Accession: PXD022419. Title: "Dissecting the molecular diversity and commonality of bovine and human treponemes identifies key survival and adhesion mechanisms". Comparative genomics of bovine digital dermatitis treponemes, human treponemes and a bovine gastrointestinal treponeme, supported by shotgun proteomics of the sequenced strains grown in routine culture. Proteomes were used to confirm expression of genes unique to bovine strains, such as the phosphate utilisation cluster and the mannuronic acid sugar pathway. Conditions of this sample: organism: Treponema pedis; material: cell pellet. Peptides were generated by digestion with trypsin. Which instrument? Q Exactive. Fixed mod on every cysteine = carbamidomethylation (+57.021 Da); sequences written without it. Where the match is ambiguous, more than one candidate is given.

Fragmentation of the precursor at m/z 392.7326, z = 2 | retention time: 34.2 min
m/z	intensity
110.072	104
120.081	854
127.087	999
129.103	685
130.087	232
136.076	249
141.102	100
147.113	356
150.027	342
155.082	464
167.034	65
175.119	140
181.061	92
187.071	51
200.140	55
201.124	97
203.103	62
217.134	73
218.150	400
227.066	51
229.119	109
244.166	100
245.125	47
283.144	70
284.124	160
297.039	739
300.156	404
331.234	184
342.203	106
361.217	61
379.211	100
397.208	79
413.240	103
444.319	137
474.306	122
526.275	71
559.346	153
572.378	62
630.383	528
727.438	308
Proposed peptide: GPADLLAK (99%)
Modified residues: none; Chemical formula: C35H61N9O11; Calculated mass: 783.4491 Da; Precursor mass error: +2.0 ppm; Intensity explained: 62%; Order not fixed by the main ion series: none
Fragment annotation:
mz,ion
147.113,y1
218.150,y2
331.234,y3
444.319,y4
559.346,y5
630.383,y6
727.438,y7
155.082,b2
129.103,y1-H2O
130.087,y1-NH3
200.140,y2-H2O
201.124,y2-NH3
127.087,a2
187.071,internal-AD
229.119,internal-DL
284.124,internal-PAD
300.156,internal-ADL
342.203,internal-DLL
397.208,internal-PADL
413.240,internal-ADLL